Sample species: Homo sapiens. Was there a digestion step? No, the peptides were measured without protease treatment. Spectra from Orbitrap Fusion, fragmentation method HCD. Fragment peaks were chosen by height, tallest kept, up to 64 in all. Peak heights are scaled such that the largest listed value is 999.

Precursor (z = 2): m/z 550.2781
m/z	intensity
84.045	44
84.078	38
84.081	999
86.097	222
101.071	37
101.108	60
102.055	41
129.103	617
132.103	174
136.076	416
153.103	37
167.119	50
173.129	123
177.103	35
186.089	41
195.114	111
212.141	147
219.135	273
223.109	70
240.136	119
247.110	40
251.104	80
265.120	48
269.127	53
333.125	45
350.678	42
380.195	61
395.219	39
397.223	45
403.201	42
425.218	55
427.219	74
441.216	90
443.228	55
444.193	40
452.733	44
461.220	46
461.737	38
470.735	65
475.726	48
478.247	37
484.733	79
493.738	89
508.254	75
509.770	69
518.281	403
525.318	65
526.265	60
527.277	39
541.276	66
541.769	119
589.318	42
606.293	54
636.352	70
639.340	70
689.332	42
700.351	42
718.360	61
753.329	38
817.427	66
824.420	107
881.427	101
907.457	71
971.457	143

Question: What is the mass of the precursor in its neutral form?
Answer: It comes to 1098.542 Da, via (m/z − 1.00728) × 2.

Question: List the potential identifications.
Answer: KM(+15.99)GQKEYSI (prob. 99%)

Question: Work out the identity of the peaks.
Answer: immonium E-H2O (84.045); immonium K-NH3 (84.081); immonium L/I (86.097); immonium Q (101.071); a1 (101.108); immonium E (102.055); y1 (132.103); immonium Y (136.076); b2-CH4SO (212.141); y2 (219.135); int(M(+15.99)GQ) (333.125); b6-H2O 2+ (350.678); b4-CH4SO (397.223); b7 2+ (441.216); int(GQKE) (443.228); b4-NH3 (444.193); b4 (461.220); b8-H2O 2+ (475.726); b8 2+ (484.733); parent-CH4SO 2+ (518.281); b5-CH4SO (525.318); parent-H2O 2+ (541.276); parent-NH3 2+ (541.769); b5 (589.318); y5 (639.340); b6-H2O (700.351); b6 (718.360); b7-CH4SO (817.427); y7 (824.420); b7 (881.427); y8-CH4SO (907.457); y8 (971.457)

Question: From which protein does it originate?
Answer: Interferon-induced, double-stranded RNA-activated protein kinase (EIF2AK2, P19525), residues 136 to 144.

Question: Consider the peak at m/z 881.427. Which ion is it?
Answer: Ion b7 is the peak at m/z 881.427: the first 7 residues (KMGQKEY), charge 1+.

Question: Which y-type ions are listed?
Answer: y1, y2, y5, y7 and y8.